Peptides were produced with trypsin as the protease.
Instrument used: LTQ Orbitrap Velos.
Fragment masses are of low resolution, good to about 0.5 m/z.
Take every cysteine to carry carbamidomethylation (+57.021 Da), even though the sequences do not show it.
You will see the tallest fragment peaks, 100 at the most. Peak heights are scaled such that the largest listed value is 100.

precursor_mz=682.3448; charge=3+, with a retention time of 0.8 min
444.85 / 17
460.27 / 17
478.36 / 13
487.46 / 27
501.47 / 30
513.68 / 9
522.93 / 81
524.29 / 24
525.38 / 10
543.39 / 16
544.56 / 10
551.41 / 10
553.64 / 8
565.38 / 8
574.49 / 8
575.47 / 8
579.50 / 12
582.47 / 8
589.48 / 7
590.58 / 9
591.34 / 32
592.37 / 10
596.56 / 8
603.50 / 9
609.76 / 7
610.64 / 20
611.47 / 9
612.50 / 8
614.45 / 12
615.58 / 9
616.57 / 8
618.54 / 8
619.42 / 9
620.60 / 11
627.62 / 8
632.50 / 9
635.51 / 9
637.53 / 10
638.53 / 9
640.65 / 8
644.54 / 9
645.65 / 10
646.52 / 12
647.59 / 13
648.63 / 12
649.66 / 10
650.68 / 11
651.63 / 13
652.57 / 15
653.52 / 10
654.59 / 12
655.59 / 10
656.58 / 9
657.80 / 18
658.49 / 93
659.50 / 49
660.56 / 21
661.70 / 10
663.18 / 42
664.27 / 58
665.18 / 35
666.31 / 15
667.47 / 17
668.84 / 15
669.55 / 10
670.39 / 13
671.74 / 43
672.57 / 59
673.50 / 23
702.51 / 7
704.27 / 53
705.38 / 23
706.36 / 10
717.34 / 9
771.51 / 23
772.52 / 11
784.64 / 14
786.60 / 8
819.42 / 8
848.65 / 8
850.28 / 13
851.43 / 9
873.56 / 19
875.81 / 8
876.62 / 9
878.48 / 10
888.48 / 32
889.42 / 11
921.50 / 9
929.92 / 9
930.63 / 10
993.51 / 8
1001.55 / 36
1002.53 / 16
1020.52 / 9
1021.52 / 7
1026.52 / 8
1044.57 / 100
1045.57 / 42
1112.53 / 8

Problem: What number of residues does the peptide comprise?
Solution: Length: 18 residues.

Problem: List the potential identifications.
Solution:
1) GEYKPGQQIPTENELSVR: 99%

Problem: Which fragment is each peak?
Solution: b4-H2O = 460.27, b4 = 478.36, b9²⁺ = 501.47, y9²⁺ = 522.93, y10²⁺ = 579.50, y5 = 603.50, y6 = 717.34, y14²⁺ = 784.64, b14²⁺ = 786.60, y15²⁺ = 848.65, b8 = 888.48, b8 iso1 = 889.42, b9 = 1001.55, b9 iso1 = 1002.53, y9 = 1044.57, y9 iso1 = 1045.57